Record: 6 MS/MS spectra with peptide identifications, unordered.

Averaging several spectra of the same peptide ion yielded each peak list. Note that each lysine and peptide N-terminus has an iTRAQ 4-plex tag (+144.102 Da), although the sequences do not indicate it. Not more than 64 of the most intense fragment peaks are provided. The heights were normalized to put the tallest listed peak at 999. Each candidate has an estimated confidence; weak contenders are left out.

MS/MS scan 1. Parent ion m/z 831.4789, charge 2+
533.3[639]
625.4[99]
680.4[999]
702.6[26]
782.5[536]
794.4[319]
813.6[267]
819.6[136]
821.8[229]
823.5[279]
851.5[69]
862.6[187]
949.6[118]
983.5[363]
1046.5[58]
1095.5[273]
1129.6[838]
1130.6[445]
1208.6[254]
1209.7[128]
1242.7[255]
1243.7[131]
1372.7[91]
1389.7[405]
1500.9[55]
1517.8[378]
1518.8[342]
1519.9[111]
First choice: QFLFISSAGIYK (0.99)
Modified residues: only the fixed ones
Calculated mass: 1660.9432 Da
Species: Arabidopsis thaliana
Assignments:
533.3: b3
680.4: b4
782.5: y6
851.5: y7-H2O
862.6: b6-H2O
949.6: b7-H2O
1095.5: b9
1129.6: y9
1130.6: y9+i
1208.6: b10
1209.7: b10+i
1242.7: y10
1243.7: y10+i
1372.7: y11-NH3
1389.7: y11

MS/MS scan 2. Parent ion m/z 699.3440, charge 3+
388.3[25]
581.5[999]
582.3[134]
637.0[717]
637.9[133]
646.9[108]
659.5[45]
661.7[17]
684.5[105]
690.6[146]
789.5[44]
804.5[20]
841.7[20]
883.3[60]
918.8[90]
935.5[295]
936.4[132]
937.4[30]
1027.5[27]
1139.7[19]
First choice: DANVFDEPEEFKPDR (0.90)
Modified residues: only the fixed ones
Calculated mass: 2095.0102 Da
Species: Arabidopsis thaliana
Assignments:
581.5: y8²⁺ or b9²⁺
637.0: b10-H2O²⁺ or y9-H2O²⁺
659.5: y4
883.3: y13²⁺
918.8: y14²⁺
935.5: y6 or b7

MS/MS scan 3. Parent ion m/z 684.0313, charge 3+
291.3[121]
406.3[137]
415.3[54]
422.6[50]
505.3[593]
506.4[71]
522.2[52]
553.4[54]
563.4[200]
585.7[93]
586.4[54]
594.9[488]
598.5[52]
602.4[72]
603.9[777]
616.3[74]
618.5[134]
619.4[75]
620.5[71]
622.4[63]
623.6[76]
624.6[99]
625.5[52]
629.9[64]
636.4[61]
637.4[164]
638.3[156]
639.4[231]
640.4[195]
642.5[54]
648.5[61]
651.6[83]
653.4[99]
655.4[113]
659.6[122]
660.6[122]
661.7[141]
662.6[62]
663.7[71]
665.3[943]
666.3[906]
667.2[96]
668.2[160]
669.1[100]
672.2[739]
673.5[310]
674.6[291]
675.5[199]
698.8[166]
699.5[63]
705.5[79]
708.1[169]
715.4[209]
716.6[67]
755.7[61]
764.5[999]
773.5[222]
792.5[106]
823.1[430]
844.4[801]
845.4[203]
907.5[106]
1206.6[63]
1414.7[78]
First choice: AAVETVEPTTDSSIVDK (0.99)
Modified residues: only the fixed ones
Calculated mass: 2049.0721 Da
Species: Arabidopsis thaliana
Assignments:
291.3: y1
406.3: y2
505.3: y3
506.4: y3+i
563.4: b10-H2O²⁺
594.9: y10-H2O²⁺
598.5: b5-H2O
603.9: y10²⁺
616.3: b5
618.5: y4
629.9: b11²⁺
668.2: y11²⁺
673.5: b12²⁺
705.5: y5
708.1: b13-H2O²⁺
715.4: b6
716.6: b6+i
764.5: b14-H2O²⁺
773.5: b14²⁺
792.5: y6
823.1: b15²⁺
844.4: b7
845.4: b7+i
907.5: y7
1206.6: y10
1414.7: b13-H2O

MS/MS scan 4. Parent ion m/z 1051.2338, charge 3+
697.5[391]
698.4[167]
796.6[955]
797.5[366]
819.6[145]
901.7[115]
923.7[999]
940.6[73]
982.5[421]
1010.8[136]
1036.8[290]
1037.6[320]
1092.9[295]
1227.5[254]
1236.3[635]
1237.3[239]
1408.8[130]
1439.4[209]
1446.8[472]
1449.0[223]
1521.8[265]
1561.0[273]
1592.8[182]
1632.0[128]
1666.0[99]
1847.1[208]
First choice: LNPLVSSLSLYDIANTPGVAADVGHINTR (0.90)
Modified residues: only the fixed ones
Calculated mass: 3150.6795 Da
Assignments:
697.5: y6
698.4: y6+i
796.6: y7
797.5: y7+i
923.7: b16²⁺
940.6: a8
982.5: y9
1037.6: b9-H2O
1092.9: y21²⁺
1236.3: y24²⁺
1446.8: b12
1521.8: y15
1592.8: y16

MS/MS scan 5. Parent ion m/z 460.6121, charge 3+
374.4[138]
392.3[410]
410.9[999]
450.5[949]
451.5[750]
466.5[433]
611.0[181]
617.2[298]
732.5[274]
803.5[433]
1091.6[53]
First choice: VKSEAQGTK (0.99)
Modified residues: only the fixed ones
Calculated mass: 1378.8145 Da
Species: Arabidopsis thaliana
Assignments:
374.4: y2-H2O
392.3: y2
466.5: b6²⁺
732.5: b4
803.5: b5

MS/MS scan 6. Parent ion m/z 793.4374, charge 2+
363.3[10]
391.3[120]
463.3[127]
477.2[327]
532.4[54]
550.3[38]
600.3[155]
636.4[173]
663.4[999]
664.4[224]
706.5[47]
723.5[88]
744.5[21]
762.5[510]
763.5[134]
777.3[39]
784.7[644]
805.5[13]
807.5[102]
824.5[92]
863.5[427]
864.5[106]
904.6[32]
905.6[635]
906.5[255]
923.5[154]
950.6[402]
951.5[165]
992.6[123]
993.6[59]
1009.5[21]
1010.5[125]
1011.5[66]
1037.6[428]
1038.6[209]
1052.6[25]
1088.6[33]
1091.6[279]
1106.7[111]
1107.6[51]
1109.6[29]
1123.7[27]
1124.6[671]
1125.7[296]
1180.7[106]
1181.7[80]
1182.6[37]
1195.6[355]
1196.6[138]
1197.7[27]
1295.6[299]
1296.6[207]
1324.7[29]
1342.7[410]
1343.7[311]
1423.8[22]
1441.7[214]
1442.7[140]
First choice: VFASSSTVSVADK (0.99)
Modified residues: only the fixed ones
Calculated mass: 1584.8603 Da
Species: Arabidopsis thaliana
Assignments:
363.3: a2
391.3: b2
477.2: y3
532.4: b4-NH3
636.4: b5
663.4: y5
664.4: y5+i
706.5: b6-NH3
723.5: b6
744.5: y6-H2O
762.5: y6
763.5: y6+i
784.7: p-H2O²⁺
824.5: b7
863.5: y7
864.5: y7+i
905.6: b8-H2O
906.5: b8-H2O+i
923.5: b8
950.6: y8
951.5: y8+i
992.6: b9-H2O
1010.5: b9
1011.5: b9+i
1037.6: y9
1038.6: y9+i
1091.6: b10-H2O
1106.7: y10-H2O
1109.6: b10
1124.6: y10
1125.7: y10+i
1180.7: b11
1181.7: b11+i
1195.6: y11
1196.6: y11+i
1295.6: b12
1296.6: b12+i
1324.7: y12-H2O
1342.7: y12
1343.7: y12+i

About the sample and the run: Sample: Arabidopsis thaliana. Fragmentation was done with CID. Fragment m/z values are accurate only to about 0.5.